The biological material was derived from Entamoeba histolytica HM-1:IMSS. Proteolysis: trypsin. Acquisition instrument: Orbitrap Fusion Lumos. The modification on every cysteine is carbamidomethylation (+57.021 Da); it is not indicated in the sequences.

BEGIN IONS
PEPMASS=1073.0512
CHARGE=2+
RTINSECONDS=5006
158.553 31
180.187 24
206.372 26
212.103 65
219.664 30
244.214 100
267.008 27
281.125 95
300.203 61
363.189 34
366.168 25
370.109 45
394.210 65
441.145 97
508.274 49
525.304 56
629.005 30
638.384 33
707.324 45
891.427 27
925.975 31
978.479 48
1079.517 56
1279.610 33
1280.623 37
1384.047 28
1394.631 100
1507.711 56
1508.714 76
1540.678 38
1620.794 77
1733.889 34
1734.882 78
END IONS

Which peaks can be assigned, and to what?
363.189 = y3; 707.324 = y6; 891.427 = y8; 978.479 = y9; 1079.517 = y10; 1279.610 = y12; 1394.631 = y13; 1507.711 = y14; 1620.794 = y15; 1733.889 = y16; 212.103 = b2; 525.304 = b5; 638.384 = b6; 281.125 = b3-18; 394.210 = b4-18; 508.274 = b5-17; 1280.623 = y12 isotope; 1508.714 = y14 isotope

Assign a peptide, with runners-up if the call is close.
NPSILLLDEATSALDTQSEK
Assignment confidence: almost certain, 99%

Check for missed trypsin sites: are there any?
Missed cleavages: none.

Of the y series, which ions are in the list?
y3, y6, y8, y9, y10, y12, y13, y14, y15 and y16.